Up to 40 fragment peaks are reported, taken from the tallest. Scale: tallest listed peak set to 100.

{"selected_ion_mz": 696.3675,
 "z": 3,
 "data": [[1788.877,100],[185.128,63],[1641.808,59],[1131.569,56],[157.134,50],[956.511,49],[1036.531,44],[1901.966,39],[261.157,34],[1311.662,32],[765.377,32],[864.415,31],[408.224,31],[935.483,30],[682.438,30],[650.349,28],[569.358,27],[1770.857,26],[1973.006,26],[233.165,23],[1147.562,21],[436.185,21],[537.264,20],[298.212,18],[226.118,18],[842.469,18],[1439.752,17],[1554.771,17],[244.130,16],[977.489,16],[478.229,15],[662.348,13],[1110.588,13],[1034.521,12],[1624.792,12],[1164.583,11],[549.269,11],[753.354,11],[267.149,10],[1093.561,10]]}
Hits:
* RWLLLC(cam)NPGLSDLIC(cam)EK: secure, 99%
Mods: carbamidomethylation on C6 and carbamidomethylation on C15 | Precursor error: +4.9 ppm | Share of listed intensity explained: 31% | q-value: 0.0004 | Species: Nematostella vectensis | Observed mass: 2086.081 Da | Order not fixed by the main ion series: R1-L4, S11-D12, C15-K17
Peak annotations:
  1131.57 y10
  956.51 b7
  1036.53 b8-17
  864.42 y7
  682.44 b5
  569.36 b4
  436.19 y3
  842.47 b6
  977.49 y8
  662.35 y5
  1110.59 b9
  1034.52 y9
  549.27 y4
  1093.56 b9-17
Likely also present: LAIFSDKFQTGLDLEFNK, 3+, precursor 696.03. Ions: b2 185.13, y2 261.16, b3 298.21, y3 408.22, y4 537.26, y5 650.35, y6 765.38, y8 935.48, y10 1164.58, y11 1311.66, y12 1439.75, y13 1554.77, y14 1641.81, y15 1788.88, y16 1901.97, y17 1973.01

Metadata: Sample origin: Nematostella vectensis. The digesting enzyme was trypsin. Spectrometer: Q Exactive. Fragment m/z values are singly charged equivalents where a charge could be assigned, and as recorded otherwise.